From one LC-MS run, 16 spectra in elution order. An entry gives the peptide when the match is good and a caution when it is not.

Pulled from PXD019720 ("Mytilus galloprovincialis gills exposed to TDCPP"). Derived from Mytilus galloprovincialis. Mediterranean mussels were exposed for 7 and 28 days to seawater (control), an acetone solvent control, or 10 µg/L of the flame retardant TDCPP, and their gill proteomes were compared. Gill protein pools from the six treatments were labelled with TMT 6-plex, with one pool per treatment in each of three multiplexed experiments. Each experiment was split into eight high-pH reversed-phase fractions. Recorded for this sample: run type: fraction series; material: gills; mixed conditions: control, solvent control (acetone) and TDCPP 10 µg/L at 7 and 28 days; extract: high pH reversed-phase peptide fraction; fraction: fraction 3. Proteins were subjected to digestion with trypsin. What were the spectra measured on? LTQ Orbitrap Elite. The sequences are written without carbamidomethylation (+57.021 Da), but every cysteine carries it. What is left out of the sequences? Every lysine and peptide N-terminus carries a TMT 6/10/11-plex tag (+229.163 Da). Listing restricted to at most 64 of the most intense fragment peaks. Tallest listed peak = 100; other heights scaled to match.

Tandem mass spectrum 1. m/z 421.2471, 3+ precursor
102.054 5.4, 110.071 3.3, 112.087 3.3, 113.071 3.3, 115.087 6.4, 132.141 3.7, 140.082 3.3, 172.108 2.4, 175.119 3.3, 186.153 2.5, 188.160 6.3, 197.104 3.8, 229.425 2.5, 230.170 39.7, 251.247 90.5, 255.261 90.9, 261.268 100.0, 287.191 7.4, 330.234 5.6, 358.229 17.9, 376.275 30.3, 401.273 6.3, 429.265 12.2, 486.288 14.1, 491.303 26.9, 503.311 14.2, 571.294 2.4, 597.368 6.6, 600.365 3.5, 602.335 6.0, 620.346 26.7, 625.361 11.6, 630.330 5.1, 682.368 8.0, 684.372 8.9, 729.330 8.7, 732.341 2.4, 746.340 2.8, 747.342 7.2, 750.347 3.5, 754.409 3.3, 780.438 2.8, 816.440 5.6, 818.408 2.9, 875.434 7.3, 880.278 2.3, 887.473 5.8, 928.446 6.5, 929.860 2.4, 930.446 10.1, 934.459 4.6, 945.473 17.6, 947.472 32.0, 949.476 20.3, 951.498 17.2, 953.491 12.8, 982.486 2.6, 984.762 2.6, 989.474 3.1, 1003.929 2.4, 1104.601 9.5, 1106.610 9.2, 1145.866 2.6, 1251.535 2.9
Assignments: 102.05 -> Imm-E; 112.09 -> Imm-R-NH3; 230.17 -> tag ion; 287.19 -> b1; 330.23 -> a2; 358.23 -> b2; 376.28 -> y1; 401.27 -> a3; 429.27 -> b3; 486.29 -> b4; 491.30 -> y2; 602.34 -> y3-H2O; 620.35 -> y3; 625.36 -> b5-NH3; 754.41 -> b6-NH3; 816.44 -> y5-NH3; 887.47 -> y6-NH3
First choice: GAAGREDK (prob. 99%)
Intensity explained: 29% | Taxon: Mytilus galloprovincialis

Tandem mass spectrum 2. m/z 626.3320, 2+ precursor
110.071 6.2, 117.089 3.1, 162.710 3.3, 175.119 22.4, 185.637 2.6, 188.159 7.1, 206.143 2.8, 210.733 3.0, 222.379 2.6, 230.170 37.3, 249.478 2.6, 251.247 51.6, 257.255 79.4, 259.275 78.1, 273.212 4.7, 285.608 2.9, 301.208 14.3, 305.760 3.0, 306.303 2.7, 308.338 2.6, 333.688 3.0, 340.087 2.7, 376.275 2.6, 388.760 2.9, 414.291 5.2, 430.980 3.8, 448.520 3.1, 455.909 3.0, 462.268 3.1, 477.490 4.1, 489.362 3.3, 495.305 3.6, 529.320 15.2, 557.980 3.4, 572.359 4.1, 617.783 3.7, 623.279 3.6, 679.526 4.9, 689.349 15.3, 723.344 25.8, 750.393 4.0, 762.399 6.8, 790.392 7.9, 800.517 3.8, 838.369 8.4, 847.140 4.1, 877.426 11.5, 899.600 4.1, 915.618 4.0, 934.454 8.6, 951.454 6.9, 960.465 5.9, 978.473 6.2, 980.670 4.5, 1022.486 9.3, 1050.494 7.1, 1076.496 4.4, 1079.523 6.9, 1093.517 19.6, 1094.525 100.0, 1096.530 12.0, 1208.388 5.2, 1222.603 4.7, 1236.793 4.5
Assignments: 175.12 -> y1; 230.17 -> tag ion; 273.21 -> a1; 301.21 -> b1; 414.29 -> b2; 462.27 -> y4; 529.32 -> b3; 689.35 -> b4; 723.34 -> y6; 762.40 -> a5; 790.39 -> b5; 838.37 -> y7; 877.43 -> b6; 951.45 -> y8; 960.47 -> b7-H2O; 978.47 -> b7
First choice: ALDCTSTVR (prob. 99%)
Intensity explained: 28% | Taxon: Mytilus galloprovincialis

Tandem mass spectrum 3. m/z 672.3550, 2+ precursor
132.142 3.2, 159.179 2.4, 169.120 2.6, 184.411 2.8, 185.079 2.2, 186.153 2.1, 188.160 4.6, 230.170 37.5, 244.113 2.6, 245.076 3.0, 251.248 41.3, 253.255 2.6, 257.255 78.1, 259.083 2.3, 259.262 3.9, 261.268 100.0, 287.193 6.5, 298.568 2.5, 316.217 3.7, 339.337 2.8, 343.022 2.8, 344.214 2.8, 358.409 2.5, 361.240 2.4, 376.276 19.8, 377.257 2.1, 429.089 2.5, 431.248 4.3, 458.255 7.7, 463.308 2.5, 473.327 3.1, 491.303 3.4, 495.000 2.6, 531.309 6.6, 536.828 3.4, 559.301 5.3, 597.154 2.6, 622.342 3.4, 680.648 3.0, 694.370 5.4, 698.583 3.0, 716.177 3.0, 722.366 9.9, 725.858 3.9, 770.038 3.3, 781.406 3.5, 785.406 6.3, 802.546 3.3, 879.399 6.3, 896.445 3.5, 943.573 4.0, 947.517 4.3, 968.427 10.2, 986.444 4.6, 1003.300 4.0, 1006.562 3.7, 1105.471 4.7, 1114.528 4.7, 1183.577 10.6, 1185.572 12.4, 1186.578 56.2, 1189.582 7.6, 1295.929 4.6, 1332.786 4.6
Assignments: 230.17 -> tag ion; 287.19 -> b1; 316.22 -> a2; 344.21 -> b2; 376.28 -> y1; 458.26 -> b3; 491.30 -> y2; 531.31 -> a4; 559.30 -> b4; 622.34 -> y3; 694.37 -> a5; 722.37 -> b5; 785.41 -> y4; 968.43 -> b7
First choice: GGNTYMDK (prob. 90%)
Intensity explained: 22% | Taxon: Mytilus galloprovincialis

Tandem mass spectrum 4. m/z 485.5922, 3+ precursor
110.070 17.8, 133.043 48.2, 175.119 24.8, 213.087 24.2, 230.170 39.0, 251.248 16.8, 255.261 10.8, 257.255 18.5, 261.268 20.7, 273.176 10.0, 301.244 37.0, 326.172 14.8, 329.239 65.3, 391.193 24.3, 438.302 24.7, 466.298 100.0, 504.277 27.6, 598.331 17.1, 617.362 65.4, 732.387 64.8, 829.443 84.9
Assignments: 110.07 -> Imm-H; 133.04 -> Imm-C(cam); 175.12 -> y1; 213.09 -> internal PD; 230.17 -> tag ion; 301.24 -> a1; 326.17 -> internal PDL; 329.24 -> b1; 391.19 -> y3; 438.30 -> a2; 466.30 -> b2; 504.28 -> y4; 598.33 -> a3; 617.36 -> y5; 732.39 -> y6; 829.44 -> y7
First choice: VHCPDLLSER (prob. 99%)
Intensity explained: 90% | Taxon: Mytilus galloprovincialis

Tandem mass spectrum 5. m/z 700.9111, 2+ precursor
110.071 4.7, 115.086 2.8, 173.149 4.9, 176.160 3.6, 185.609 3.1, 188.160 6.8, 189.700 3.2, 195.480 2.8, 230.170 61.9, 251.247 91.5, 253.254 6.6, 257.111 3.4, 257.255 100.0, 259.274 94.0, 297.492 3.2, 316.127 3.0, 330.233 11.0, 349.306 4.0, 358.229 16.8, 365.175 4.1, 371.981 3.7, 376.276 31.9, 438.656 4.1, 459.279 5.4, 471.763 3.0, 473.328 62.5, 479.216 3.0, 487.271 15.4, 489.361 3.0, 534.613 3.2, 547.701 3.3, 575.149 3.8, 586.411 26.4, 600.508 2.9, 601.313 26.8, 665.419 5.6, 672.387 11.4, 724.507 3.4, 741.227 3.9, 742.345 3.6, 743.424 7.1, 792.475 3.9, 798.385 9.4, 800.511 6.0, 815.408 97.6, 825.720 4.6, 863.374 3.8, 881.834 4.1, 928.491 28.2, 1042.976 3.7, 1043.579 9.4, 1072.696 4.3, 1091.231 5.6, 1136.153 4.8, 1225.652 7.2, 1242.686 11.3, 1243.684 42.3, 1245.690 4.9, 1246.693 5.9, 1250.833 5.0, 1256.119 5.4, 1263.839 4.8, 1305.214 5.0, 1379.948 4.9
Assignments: 230.17 -> tag ion; 330.23 -> a1; 358.23 -> b1; 376.28 -> y1; 459.28 -> a2; 473.33 -> y2; 487.27 -> b2; 586.41 -> y3; 601.31 -> b3; 798.39 -> b5-NH3; 800.51 -> y5; 815.41 -> b5; 928.49 -> b6
First choice: QENVDLPK (prob. 99%)
Intensity explained: 42% | Taxon: Mytilus galloprovincialis

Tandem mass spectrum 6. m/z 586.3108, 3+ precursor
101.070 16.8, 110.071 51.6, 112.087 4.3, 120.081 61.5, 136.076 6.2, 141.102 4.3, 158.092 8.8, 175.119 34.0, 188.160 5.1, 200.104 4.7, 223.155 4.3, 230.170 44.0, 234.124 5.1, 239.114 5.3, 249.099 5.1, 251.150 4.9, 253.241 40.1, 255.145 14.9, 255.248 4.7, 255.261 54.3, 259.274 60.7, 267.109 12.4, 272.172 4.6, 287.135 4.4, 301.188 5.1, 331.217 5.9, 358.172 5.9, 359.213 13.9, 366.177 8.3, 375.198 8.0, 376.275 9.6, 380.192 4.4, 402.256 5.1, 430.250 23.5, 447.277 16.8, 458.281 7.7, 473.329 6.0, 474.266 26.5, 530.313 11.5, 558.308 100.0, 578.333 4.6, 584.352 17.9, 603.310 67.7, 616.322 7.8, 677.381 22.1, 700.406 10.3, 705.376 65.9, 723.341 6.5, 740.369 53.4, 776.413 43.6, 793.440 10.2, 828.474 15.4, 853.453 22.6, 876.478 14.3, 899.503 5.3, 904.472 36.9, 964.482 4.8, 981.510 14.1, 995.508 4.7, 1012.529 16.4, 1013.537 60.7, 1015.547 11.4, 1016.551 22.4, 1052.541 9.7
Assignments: 101.07 -> Imm-Q; 110.07 -> Imm-H; 112.09 -> Imm-R-NH3; 120.08 -> Imm-F; 158.09 -> y1-NH3; 175.12 -> y1; 200.10 -> internal AQ; 223.16 -> internal LH-CO; 230.17 -> tag ion; 239.11 -> internal HE-CO; 249.10 -> internal HE-H2O; 251.15 -> internal LH; 267.11 -> internal HE; 287.14 -> y2-NH3; 331.22 -> a1; 358.17 -> y3-NH3; 359.21 -> b1; 366.18 -> internal HEV; 375.20 -> y3; 380.19 -> internal LHE; 402.26 -> a2; 430.25 -> b2; 474.27 -> y4; 530.31 -> a3; 558.31 -> b3; 603.31 -> y5; 677.38 -> a4; 705.38 -> b4; 723.34 -> y6-NH3; 740.37 -> y6; 776.41 -> b5; 853.45 -> y7; 876.48 -> a6; 904.47 -> b6; 964.48 -> y8-NH3; 981.51 -> y8; 1052.54 -> y9
First choice: EAQFAQLHEVAER (prob. 99%)
Intensity explained: 66%

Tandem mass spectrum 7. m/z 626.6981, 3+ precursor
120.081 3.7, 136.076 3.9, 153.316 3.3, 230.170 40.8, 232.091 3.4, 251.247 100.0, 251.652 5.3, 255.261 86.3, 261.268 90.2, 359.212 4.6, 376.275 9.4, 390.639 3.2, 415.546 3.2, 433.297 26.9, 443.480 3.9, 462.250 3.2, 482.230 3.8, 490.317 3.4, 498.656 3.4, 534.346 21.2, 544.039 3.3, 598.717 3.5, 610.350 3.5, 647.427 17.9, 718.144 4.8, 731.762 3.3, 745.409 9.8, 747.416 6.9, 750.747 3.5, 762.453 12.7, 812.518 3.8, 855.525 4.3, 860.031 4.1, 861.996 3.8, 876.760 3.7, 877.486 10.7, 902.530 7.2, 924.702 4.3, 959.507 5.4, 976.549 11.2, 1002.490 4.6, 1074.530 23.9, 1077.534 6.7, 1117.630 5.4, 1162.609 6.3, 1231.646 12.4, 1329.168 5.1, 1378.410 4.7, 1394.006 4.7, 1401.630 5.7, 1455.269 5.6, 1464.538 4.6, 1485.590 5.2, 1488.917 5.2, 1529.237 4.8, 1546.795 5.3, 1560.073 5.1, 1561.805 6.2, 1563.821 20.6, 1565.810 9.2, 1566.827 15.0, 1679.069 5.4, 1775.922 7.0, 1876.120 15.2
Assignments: 230.17 -> tag ion; 359.21 -> b1; 376.28 -> y1; 433.30 -> y2; 534.35 -> y3; 647.43 -> y4; 762.45 -> y5; 877.49 -> y6; 902.53 -> b4; 976.55 -> y7; 1162.61 -> y9; 1231.65 -> b7
First choice: EKADVDDLTGK (prob. 99%)
Intensity explained: 24% | Taxon: Mytilus galloprovincialis

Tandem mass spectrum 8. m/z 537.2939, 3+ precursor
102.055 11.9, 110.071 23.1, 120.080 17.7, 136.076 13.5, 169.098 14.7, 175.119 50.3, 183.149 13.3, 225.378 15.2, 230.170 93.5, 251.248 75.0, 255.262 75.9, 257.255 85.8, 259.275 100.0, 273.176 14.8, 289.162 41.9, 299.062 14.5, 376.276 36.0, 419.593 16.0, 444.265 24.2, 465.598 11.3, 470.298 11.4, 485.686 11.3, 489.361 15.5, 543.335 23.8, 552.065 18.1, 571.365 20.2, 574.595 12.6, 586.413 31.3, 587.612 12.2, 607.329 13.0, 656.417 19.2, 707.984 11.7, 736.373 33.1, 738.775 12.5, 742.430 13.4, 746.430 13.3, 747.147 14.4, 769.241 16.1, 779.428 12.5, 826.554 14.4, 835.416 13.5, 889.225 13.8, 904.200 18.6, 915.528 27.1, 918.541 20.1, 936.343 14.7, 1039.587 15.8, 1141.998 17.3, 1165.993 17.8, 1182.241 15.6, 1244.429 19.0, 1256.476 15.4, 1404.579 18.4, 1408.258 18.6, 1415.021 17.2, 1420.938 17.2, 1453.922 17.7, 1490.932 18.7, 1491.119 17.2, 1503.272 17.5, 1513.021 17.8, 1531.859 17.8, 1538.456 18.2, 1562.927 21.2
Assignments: 102.06 -> Imm-E; 136.08 -> Imm-Y; 230.17 -> tag ion; 376.28 -> y1; 444.27 -> b2; 489.36 -> y2; 586.41 -> y3; 607.33 -> b3; 736.37 -> b4
First choice: VDYEQCPIK (prob. 90%)
Intensity explained: 18% | Taxon: Mytilus galloprovincialis

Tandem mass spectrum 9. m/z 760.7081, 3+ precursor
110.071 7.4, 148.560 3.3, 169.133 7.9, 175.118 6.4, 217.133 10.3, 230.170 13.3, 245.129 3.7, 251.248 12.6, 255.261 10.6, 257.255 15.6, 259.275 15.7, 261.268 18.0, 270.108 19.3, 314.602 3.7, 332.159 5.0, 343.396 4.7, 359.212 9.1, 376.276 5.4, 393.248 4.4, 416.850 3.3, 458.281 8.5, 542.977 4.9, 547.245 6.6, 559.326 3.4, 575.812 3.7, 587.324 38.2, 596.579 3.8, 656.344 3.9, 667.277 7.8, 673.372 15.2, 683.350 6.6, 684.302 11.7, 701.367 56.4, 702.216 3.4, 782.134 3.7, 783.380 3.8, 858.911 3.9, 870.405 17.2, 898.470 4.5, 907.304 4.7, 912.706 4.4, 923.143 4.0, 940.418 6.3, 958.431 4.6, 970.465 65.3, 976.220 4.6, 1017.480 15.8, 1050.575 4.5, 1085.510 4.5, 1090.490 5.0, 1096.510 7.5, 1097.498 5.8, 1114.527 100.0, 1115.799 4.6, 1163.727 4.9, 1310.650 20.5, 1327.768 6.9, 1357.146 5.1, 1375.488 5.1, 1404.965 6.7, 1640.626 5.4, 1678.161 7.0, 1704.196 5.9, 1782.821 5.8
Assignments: 110.07 -> Imm-H; 175.12 -> y1; 217.13 -> internal PF-CO; 230.17 -> tag ion; 245.13 -> internal PF; 270.11 -> internal PGD; 332.16 -> internal PFS; 359.21 -> b1; 458.28 -> b2; 547.25 -> y4; 559.33 -> a3; 587.32 -> b3; 667.28 -> y5-NH3; 673.37 -> a4; 683.35 -> b4-H2O; 684.30 -> y5; 701.37 -> b4; 783.38 -> y6; 870.41 -> y7; 970.47 -> b7; 1017.48 -> y8; 1096.51 -> y9-H2O; 1097.50 -> y9-NH3; 1114.53 -> y9; 1310.65 -> y11
First choice: EVENPGDPVPFSVHEQDR (prob. 99%)
Intensity explained: 66%

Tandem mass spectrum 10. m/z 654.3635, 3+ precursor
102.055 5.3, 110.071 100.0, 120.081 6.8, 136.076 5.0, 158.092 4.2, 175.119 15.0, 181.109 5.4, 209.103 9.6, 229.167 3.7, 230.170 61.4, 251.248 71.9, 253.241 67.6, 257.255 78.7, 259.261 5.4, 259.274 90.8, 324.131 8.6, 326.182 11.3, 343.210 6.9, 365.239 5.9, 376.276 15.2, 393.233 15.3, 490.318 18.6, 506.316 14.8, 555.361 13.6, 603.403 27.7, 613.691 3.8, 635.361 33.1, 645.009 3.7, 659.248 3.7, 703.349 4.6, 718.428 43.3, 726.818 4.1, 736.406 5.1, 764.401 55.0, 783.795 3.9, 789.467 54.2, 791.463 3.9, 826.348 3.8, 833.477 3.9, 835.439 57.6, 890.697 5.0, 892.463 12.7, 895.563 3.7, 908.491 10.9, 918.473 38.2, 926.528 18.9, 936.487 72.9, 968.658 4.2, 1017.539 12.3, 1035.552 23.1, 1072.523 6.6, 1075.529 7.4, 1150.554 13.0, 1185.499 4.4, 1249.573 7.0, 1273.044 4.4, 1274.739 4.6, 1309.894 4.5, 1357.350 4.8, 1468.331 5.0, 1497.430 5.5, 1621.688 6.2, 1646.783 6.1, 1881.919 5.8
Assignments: 102.06 -> Imm-E; 110.07 -> Imm-H; 136.08 -> Imm-Y; 181.11 -> internal HA-CO; 209.10 -> internal HA; 230.17 -> tag ion; 324.13 -> internal HAD; 365.24 -> a1; 376.28 -> y1; 393.23 -> b1; 490.32 -> y2; 506.32 -> b2; 603.40 -> y3; 635.36 -> b3; 718.43 -> y4; 736.41 -> a4; 764.40 -> b4; 789.47 -> y5; 835.44 -> b5; 908.49 -> a6; 918.47 -> b6-H2O; 926.53 -> y6; 936.49 -> b6; 1017.54 -> b7-H2O; 1035.55 -> b7
First choice: YIEEATVHADLNK (prob. 99%)
Intensity explained: 58%

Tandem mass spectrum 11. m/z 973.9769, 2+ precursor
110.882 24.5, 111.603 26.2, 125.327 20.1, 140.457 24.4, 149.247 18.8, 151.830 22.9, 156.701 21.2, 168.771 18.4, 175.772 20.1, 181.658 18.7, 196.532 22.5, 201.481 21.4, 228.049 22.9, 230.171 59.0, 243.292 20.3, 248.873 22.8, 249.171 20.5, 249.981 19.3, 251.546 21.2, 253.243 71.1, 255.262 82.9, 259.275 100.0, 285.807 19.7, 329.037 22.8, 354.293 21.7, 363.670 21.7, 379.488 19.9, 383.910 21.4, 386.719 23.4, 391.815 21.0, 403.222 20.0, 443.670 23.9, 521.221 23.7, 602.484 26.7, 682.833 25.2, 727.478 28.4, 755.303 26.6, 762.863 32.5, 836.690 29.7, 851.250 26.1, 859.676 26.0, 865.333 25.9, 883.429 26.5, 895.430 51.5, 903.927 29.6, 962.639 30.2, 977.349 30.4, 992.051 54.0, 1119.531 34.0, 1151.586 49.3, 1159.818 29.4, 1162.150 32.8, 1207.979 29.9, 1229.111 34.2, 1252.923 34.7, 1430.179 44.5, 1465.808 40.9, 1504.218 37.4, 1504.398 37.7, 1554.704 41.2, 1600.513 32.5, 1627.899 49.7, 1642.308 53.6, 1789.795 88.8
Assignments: 230.17 -> tag ion; 521.22 -> y4; 895.43 -> b6; 1151.59 -> y10; 1554.70 -> y14
First choice: YSNSDVIVYVGCGER (prob. 90%)
Intensity explained: 11%

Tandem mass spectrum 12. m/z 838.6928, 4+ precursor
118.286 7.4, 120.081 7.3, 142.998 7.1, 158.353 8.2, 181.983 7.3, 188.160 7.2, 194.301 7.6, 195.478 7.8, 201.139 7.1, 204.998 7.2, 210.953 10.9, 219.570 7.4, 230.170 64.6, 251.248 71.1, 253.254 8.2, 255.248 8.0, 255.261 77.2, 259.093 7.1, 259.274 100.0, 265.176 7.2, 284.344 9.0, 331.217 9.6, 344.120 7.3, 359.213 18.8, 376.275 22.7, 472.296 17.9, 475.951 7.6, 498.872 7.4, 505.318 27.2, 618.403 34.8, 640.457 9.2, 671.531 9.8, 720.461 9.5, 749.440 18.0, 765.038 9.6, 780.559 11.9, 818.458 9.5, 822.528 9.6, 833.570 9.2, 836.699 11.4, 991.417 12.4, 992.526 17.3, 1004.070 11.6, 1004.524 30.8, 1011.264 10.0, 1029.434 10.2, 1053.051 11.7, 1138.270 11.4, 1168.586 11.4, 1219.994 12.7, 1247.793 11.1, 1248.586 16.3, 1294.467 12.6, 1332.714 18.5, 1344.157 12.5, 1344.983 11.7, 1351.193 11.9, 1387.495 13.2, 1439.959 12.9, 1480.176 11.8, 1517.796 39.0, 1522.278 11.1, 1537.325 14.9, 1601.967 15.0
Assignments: 120.08 -> Imm-F; 230.17 -> tag ion; 331.22 -> a1; 359.21 -> b1; 376.28 -> y1; 472.30 -> b2; 505.32 -> y2; 618.40 -> y3; 749.44 -> y4; 818.46 -> b5; 992.53 -> y6; 1004.52 -> b7; 1248.59 -> b9
First choice: EIAFQADEDRKNQENLNEMIEK (prob. 90%)
Intensity explained: 28%

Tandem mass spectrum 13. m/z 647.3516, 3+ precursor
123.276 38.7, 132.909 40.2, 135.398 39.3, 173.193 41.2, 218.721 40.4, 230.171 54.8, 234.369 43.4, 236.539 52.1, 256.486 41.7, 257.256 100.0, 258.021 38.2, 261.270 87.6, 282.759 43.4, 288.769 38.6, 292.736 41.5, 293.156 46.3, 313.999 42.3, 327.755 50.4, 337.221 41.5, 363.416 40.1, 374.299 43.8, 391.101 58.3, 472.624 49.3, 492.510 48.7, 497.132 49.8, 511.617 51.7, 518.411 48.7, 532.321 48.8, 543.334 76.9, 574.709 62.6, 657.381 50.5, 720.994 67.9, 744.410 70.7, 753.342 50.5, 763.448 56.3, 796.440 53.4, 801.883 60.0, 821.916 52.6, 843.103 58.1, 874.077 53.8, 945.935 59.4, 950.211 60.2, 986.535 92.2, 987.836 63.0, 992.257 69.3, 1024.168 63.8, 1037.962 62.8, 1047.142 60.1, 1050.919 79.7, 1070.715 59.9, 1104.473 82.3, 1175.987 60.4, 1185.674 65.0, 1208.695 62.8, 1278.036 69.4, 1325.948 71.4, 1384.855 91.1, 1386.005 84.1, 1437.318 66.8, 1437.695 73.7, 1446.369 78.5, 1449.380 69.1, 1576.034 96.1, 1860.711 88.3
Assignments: 230.17 -> tag ion; 543.33 -> b3; 657.38 -> b4; 744.41 -> b5; 796.44 -> y4; 986.54 -> b7
First choice: ALENSLESAYQEK (prob. 90%)
Intensity explained: 10% | Taxon: Mytilus galloprovincialis

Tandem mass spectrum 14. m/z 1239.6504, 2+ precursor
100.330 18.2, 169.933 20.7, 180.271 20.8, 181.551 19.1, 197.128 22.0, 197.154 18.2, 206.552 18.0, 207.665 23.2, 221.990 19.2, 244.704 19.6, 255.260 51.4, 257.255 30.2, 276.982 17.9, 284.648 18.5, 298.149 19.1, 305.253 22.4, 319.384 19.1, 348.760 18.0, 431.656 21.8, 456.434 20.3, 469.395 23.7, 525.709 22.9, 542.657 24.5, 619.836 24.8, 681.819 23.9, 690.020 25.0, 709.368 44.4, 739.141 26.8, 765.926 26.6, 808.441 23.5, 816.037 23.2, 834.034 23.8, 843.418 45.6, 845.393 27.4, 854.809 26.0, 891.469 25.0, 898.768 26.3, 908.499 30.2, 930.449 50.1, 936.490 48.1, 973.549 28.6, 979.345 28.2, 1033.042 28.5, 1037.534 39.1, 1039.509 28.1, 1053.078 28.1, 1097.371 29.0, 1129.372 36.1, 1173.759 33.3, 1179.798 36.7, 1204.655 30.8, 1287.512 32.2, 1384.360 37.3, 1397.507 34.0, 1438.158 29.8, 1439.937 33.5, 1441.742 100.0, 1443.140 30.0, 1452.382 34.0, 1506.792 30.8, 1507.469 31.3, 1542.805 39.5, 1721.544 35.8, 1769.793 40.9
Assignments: 709.37 -> b5; 808.44 -> b6; 843.42 -> y7; 908.50 -> a7; 930.45 -> y8; 936.49 -> b7; 1037.53 -> b8; 1441.74 -> y13; 1542.81 -> y14
First choice: YTGGTVQTPSLTISPVEEVDR (prob. 90%)
Intensity explained: 22%

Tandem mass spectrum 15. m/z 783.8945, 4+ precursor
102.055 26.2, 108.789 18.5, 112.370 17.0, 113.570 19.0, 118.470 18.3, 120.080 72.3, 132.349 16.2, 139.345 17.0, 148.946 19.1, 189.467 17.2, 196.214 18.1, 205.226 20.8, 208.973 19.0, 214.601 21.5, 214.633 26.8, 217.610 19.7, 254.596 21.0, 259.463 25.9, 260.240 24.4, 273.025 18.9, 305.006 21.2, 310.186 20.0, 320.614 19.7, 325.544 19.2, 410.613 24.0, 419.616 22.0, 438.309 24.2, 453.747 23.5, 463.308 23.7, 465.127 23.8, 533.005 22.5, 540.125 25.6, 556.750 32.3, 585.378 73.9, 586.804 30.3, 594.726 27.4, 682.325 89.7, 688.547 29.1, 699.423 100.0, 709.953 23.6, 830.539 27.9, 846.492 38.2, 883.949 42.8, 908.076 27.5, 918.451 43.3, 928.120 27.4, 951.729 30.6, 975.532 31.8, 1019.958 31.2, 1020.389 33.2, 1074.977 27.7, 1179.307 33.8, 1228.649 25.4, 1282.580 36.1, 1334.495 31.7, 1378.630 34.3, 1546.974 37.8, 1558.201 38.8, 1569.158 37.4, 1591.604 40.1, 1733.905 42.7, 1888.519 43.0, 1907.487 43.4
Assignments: 102.06 -> Imm-E; 120.08 -> Imm-F; 585.38 -> b3; 682.33 -> y6; 699.42 -> b4; 846.49 -> b5; 918.45 -> y8; 975.53 -> b6
First choice: EIINFEEAENVNVGDLQAHVPTDHGR (prob. 60%)

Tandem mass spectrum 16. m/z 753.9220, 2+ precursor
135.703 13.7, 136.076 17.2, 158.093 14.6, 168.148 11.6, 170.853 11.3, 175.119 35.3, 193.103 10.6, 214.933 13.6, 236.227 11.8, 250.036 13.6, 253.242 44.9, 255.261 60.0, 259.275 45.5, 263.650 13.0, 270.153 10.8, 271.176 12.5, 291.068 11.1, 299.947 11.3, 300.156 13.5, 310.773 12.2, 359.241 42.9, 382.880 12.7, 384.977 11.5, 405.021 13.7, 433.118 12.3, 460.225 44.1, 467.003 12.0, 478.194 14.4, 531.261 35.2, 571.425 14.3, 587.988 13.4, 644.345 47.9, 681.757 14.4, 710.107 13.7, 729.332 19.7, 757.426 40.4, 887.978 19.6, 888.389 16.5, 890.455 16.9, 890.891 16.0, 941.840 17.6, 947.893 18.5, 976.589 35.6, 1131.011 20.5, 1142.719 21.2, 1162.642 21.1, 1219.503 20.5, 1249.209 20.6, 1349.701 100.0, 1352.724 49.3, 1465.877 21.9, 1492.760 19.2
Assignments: 136.08 -> Imm-Y; 158.09 -> y1-NH3; 175.12 -> y1; 271.18 -> y2-NH3; 300.16 -> internal DAL; 359.24 -> y3; 460.23 -> b2; 531.26 -> b3; 644.35 -> b4; 757.43 -> b5; 976.59 -> y8; 1162.64 -> y10
First choice: DDALLLYDAIR (prob. 99%)
Intensity explained: 30%